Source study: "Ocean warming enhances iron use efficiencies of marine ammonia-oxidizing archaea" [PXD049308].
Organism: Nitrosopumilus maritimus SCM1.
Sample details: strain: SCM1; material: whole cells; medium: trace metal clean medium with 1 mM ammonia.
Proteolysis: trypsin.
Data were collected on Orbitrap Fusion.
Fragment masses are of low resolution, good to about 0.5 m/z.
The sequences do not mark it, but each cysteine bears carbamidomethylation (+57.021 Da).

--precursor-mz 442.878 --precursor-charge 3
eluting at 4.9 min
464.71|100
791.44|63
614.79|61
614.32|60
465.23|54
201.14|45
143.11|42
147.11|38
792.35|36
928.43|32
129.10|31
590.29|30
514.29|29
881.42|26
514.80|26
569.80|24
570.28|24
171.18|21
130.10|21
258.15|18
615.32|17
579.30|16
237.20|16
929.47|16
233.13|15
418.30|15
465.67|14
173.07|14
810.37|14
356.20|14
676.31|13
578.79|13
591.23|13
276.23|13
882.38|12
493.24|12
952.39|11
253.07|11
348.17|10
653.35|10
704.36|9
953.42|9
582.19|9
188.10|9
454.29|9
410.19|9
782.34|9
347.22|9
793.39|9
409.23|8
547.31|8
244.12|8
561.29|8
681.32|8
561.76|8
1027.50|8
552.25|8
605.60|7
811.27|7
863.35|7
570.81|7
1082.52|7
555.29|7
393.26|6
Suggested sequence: VAEVHDEEAAEK, confident
Modified residues: none | Calculated mass: 1325.6099 Da | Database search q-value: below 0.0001 | Protein match: tRNA-splicing ligase RtcB (rtcB, A9A3T7) | Residues: 212-223 | Stretches of unproven order: none
Annotated peaks:
y1	147.11
y2	276.23
y3	347.22
y4	418.30
y5	547.31
y6	676.31
y7	791.44
y8	928.43
y8²⁺	464.71
y9	1027.50
y9²⁺	514.29
y10²⁺	578.79
y11²⁺	614.32
y11³⁺	410.19
b2	171.18
y1-H2O	129.10
y2-H2O	258.15
y11-H2O²⁺	605.60
a2	143.11
y7 isotope	792.35
y8 isotope	929.47